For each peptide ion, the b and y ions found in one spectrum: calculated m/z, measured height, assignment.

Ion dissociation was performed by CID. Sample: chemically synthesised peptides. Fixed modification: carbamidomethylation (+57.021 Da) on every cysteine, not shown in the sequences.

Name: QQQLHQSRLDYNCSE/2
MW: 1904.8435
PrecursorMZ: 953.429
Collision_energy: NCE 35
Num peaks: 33
385.183 5 b3
395.123 31 y3
425.712 1 b7^2+
498.267 3 b4
503.762 1 b8^2+
509.166 41 y4
560.305 1 b9^2+
572.240 1 y9^2+
635.326 14 b5
636.270 6 y10^2+
672.229 100 y5
699.350 9 b11^2+
704.799 39 y11^2+
756.371 32 b12^2+
761.341 18 y12^2+
763.385 28 b6
787.256 19 y6
836.386 49 b13^2+
850.417 9 b7
879.902 51 b14^2+
889.400 50 y14^2+
900.340 34 y7
1006.518 14 b8
1056.442 36 y8
1119.602 29 b9
1143.474 89 y9
1234.629 90 b10
1271.532 82 y10
1397.692 40 b11
1408.591 92 y11
1511.735 8 b12
1521.675 18 y12
1649.734 11 y13

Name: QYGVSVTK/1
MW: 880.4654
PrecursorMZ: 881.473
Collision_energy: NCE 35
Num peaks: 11
292.129 6 b2
347.229 7 y3
349.151 9 b3
434.261 79 y4
448.219 13 b4
533.329 19 y5
535.251 18 b5
590.351 100 y6
634.320 66 b6
735.367 84 b7
753.414 32 y7

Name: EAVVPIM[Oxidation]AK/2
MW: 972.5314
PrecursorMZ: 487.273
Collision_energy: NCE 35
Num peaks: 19
147.113 1 y1
201.087 2 b2
218.150 1 y2
288.165 2 y5^2+
300.155 5 b3
337.699 2 y6^2+
365.185 1 y3
387.233 1 y7^2+
399.224 6 b4
422.752 1 y8^2+
478.269 3 y4
496.277 1 b5
575.322 100 y5
609.361 1 b6
674.391 12 y6
756.396 1 b7
773.459 3 y7
827.433 1 b8
844.496 1 y8

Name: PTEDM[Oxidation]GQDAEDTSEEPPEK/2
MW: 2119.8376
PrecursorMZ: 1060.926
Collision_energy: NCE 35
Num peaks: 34
328.150 1 b3
373.208 6 y3
443.177 13 b4
470.261 100 y4
590.213 3 b5
599.304 14 y5
616.270 1 y11^2+
647.234 1 b6
673.783 1 y12^2+
728.346 4 y6
775.293 10 b7
815.378 21 y7
839.841 2 y15^2+
890.320 36 b8
897.355 4 y16^2+
916.426 44 y8
961.357 8 b9
961.876 8 y17^2+
1031.453 37 y9
1090.399 12 b10
1160.495 19 y10
1205.426 23 b11
1231.532 48 y11
1306.474 7 b12
1346.559 32 y12
1393.506 2 b13
1522.549 10 b14
1531.639 19 y14
1651.591 49 b15
1678.675 21 y15
1748.644 2 b16
1793.702 4 y16
1922.744 1 y17
1974.739 3 b18

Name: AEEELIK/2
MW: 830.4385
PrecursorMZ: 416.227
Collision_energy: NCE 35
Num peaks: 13
147.113 6 y1
201.087 31 b2
260.197 4 y2
316.187 1 y5^2+
330.130 3 b3
373.281 2 y3
380.708 2 y6^2+
459.172 1 b4
502.324 8 y4
572.256 5 b5
631.366 100 y5
685.340 10 b6
760.409 5 y6

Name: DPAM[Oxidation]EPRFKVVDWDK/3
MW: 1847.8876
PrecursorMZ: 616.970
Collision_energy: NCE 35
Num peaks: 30
213.087 9 b2
262.140 5 y2
284.124 18 b3
381.195 5 y6^2+
407.182 4 b7^2+
431.159 13 b4
445.243 12 y7^2+
448.219 66 y3
518.777 4 y8^2+
544.763 21 b9^2+
560.202 39 b5
563.246 16 y4
594.298 12 b10^2+
643.832 56 b11^2+
645.354 77 y10^2+
657.255 1 b6
662.314 21 y5
701.345 61 b12^2+
709.875 46 y11^2+
761.383 29 y6
783.393 100 y12^2+
794.385 29 b13^2+
813.356 4 b7
818.911 98 y13^2+
851.898 47 b14^2+
867.438 1 y14^2+
889.478 3 y7
960.424 2 b8
1036.546 3 y8
1088.519 4 b9

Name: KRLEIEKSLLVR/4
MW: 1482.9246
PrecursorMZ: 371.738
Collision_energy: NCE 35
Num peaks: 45
133.434 1 b3^3+
137.597 1 y2^2+
143.105 1 b2^2+
175.119 8 y1
194.139 2 y3^2+
214.143 1 b5^3+
239.166 1 y6^3+
250.681 2 y4^2+
257.157 1 b6^3+
264.169 1 b4^2+
274.187 21 y2
282.180 1 y7^3+
285.203 9 b2
294.197 8 y5^2+
319.875 3 y8^3+
320.711 2 b5^2+
328.866 2 b8^3+
358.245 12 y6^2+
362.889 100 y9^3+
366.561 2 b9^3+
385.232 1 b6^2+
387.271 34 y3
398.287 4 b3
400.583 3 y10^3+
404.255 2 b10^3+
422.766 13 y7^2+
437.278 3 b11^3+
449.279 14 b7^2+
452.617 14 y11^3+
479.308 12 y8^2+
492.795 2 b8^2+
500.355 7 y4
527.330 3 b4
543.830 1 y9^2+
549.338 1 b9^2+
587.388 4 y5
600.372 3 y10^2+
605.880 1 b10^2+
640.414 1 b5
655.414 1 b11^2+
678.422 1 y11^2+
715.482 1 y6
769.457 2 b6
844.525 1 y7
957.609 1 y8

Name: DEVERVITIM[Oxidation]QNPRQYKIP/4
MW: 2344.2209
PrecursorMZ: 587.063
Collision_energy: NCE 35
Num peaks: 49
179.128 2 y3^2+
229.155 6 y2
245.077 21 b2
301.180 1 y7^3+
315.148 3 b5^2+
339.194 1 y8^3+
344.145 6 b3
357.250 3 y3
364.682 8 b6^2+
421.224 13 b7^2+
451.266 4 y7^2+
468.587 16 y11^3+
471.748 11 b8^2+
473.188 13 b4
502.270 27 y12^3+
508.288 7 y8^2+
520.313 8 y4
528.290 13 b9^2+
539.964 14 y13^3+
566.626 21 b14^3+
572.317 25 y9^2+
601.808 7 b10^2+
609.312 4 b15^3+
625.021 11 y15^3+
629.289 12 b5
645.835 20 y10^2+
648.372 7 y5
663.667 16 b16^3+
668.035 23 y16^3+
706.365 14 b17^3+
722.859 7 b12^2+
728.357 28 b6
744.060 38 b18^3+
744.072 38 y18^3+
752.901 100 y12^2+
771.385 6 b13^2+
804.473 3 y6
809.443 15 y13^2+
841.441 13 b7
849.436 2 b14^2+
901.525 1 y7
913.465 2 b15^2+
942.489 6 b8
1001.549 1 y16^2+
1015.568 1 y8
1055.573 3 b9
1115.586 1 b18^2+
1115.604 1 y18^2+
1330.667 1 b11

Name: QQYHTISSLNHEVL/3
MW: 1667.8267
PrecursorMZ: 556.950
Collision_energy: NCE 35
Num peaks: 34
231.170 4 y2
249.140 1 y4^2+
257.124 1 b2
279.127 1 b4^2+
306.161 1 y5^2+
329.651 3 b5^2+
360.213 1 y3
362.703 1 y6^2+
386.193 6 b6^2+
406.219 2 y7^2+
429.709 3 b7^2+
449.735 5 y8^2+
473.225 2 b8^2+
497.272 12 y4
506.277 2 y9^2+
529.767 8 b9^2+
586.788 1 b10^2+
611.315 12 y5
625.330 1 y11^2+
655.318 2 b11^2+
658.294 3 b5
706.862 9 y12^2+
719.839 18 b12^2+
724.399 5 y6
769.373 100 b13^2+
771.378 4 b6
811.431 8 y7
858.410 1 b7
898.463 29 y8
945.442 1 b8
1011.547 2 y9
1058.526 1 b9
1112.595 1 y10
1172.569 1 b10

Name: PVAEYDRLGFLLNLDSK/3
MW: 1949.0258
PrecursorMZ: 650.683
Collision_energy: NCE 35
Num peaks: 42
197.128 2 b2
234.145 3 y2
268.166 1 b3
345.195 1 y6^2+
349.172 1 y3
397.208 1 b4
401.737 1 y7^2+
416.203 1 b7^2+
462.256 1 y4
472.745 1 b8^2+
475.271 1 y8^2+
501.256 1 b9^2+
503.782 1 y9^2+
560.271 1 b5
560.324 1 y10^2+
574.790 3 b10^2+
576.299 2 y5
631.332 4 b11^2+
638.375 4 y11^2+
675.298 1 b6
687.874 2 b12^2+
689.383 3 y6
695.888 2 y12^2+
744.896 2 b13^2+
777.420 10 y13^2+
801.438 1 b14^2+
802.467 2 y7
831.400 1 b7
841.941 6 y14^2+
858.951 11 b15^2+
877.460 100 y15^2+
944.484 1 b8
949.535 1 y8
1001.505 1 b9
1006.557 1 y9
1119.641 1 y10
1148.573 2 b10
1261.658 1 b11
1275.742 1 y11
1374.742 1 b12
1390.769 1 y12
1553.832 1 y13

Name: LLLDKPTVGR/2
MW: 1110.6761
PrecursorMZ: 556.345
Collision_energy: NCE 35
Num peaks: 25
175.119 2 y1
227.175 26 b2
232.140 2 y2
265.158 1 y5^2+
292.194 1 b5^2+
329.206 12 y6^2+
331.209 2 y3
340.259 4 b3
386.719 5 y7^2+
391.245 1 b7^2+
432.257 3 y4
443.261 75 y8^2+
455.286 20 b4
469.289 1 b9^2+
499.803 29 y9^2+
529.309 100 y5
583.381 4 b5
657.404 40 y6
680.434 1 b6
772.431 34 y7
781.482 1 b7
880.550 1 b8
885.515 26 y8
937.572 2 b9
998.599 1 y9

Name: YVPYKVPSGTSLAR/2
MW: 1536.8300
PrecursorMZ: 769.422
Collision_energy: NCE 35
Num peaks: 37
246.156 1 y2
263.139 1 b2
346.190 1 y7^2+
359.240 1 y3
360.192 1 b3
394.717 1 y8^2+
424.239 1 b7^2+
444.251 1 y9^2+
446.272 1 y4
467.755 1 b8^2+
496.266 1 b9^2+
508.298 5 y10^2+
523.255 1 b4
547.320 1 y5
589.830 2 y11^2+
590.306 2 b11^2+
604.341 1 y6
638.356 100 y12^2+
646.848 1 b12^2+
651.350 2 b5
682.366 1 b13^2+
687.891 2 y13^2+
691.373 1 y7
750.419 17 b6
788.426 80 y8
847.471 1 b7
887.495 26 y9
934.503 1 b8
991.525 1 b9
1015.589 7 y10
1092.572 1 b10
1178.653 2 y11
1179.604 1 b11
1275.706 7 y12
1292.688 1 b12
1363.726 1 b13
1374.774 1 y13

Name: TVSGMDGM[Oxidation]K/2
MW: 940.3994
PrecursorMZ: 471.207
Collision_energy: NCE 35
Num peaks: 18
147.113 1 y1
201.123 22 b2
288.155 3 b3
294.148 1 y2
299.122 1 y5^2+
345.177 4 b4
351.170 2 y3
371.149 7 y7^2+
420.683 5 y8^2+
466.197 1 y4
476.217 1 b5
591.244 3 b6
597.237 3 y5
648.266 5 b7
654.259 6 y6
741.291 100 y7
795.301 2 b8
840.359 1 y8

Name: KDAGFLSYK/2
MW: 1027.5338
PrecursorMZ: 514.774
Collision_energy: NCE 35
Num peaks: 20
147.113 1 y1
244.129 5 b2
260.132 1 b5^2+
310.176 6 y2
315.166 2 b3
316.674 1 b6^2+
360.190 1 b7^2+
372.188 1 b4
393.213 1 y7^2+
397.208 11 y3
441.721 1 b8^2+
510.292 2 y4
519.256 1 b5
632.340 6 b6
657.361 4 y5
714.382 14 y6
719.372 6 b7
785.419 43 y7
882.436 14 b8
900.446 100 y8